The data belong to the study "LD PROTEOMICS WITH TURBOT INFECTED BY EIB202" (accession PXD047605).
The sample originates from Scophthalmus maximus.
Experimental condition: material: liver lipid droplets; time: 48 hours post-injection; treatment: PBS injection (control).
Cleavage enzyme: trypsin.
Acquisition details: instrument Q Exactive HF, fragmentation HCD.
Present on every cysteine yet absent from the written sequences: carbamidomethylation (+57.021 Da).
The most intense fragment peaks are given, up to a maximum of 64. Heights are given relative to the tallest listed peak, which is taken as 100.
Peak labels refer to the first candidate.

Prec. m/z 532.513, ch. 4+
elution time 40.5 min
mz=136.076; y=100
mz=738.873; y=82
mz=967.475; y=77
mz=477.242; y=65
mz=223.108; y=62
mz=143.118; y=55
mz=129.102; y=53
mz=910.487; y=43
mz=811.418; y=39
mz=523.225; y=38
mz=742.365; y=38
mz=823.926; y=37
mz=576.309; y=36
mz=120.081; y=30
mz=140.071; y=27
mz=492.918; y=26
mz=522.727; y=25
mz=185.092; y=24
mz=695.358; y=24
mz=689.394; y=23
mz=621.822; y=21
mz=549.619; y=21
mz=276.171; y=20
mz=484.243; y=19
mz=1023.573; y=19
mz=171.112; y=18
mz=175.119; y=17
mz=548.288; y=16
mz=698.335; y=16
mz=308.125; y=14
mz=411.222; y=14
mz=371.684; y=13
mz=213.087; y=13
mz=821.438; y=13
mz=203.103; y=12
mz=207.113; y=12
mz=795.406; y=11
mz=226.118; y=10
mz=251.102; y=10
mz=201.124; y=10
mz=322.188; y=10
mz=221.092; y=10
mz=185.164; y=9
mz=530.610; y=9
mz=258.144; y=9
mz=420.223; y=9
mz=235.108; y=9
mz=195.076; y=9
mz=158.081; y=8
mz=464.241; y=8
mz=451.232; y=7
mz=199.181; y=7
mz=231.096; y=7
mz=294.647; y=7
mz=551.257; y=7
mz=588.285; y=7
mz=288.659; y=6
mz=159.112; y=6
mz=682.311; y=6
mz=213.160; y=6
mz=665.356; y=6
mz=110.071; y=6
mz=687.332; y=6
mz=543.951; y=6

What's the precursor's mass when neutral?
The neutral mass is 2126.023 Da, from (m/z − 1.00728) × 4.

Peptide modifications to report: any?
No, nothing to report.

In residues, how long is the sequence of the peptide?
18 residues.

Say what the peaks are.
y1 +R: 175.119
y3 +FE: 451.232
y3²⁺: 226.118
y4 +H: 588.285
y4²⁺: 294.647
y6 +PG: 742.365
y6²⁺: 371.684
y8 +PQ: 967.475
y8²⁺: 484.243
y9²⁺ +K: 548.288
y10²⁺ +F: 621.822
y11²⁺ +F: 695.358
y12²⁺ +S: 738.873
y12³⁺: 492.918
y13²⁺ +L: 795.406
y13³⁺: 530.610
y14²⁺ +G: 823.926
y14³⁺: 549.619
b2 +ET: 231.096
b2-H2O: 213.087
a2: 203.103
GL-CO internal: 143.118
GL internal: 171.112
LS internal: 201.124
SF-CO internal: 207.113
YG internal: 221.092
SY-CO internal: 223.108
SF internal: 235.108
SY internal: 251.102
GLS internal: 258.144
FK internal: 276.171
SYG internal: 308.125
imm H: 110.071
imm F: 120.081
imm Y: 136.076

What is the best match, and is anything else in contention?
ETSYGLSFFKPQPGHFER (0.99)

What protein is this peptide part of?
POTRA domain-containing protein (samm50, A0A8D3B9V7), residues 169 to 186; the same sequence is also encoded elsewhere (other genes: 4).

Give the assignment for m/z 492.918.
The peak at m/z 492.918 comes from y12³⁺, that is, the last 12 residues (SFFKPQPGHFER), charge 3+.

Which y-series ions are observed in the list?
y1, y3, y4, y6, y8, y9, y10, y11, y12, y13 and y14.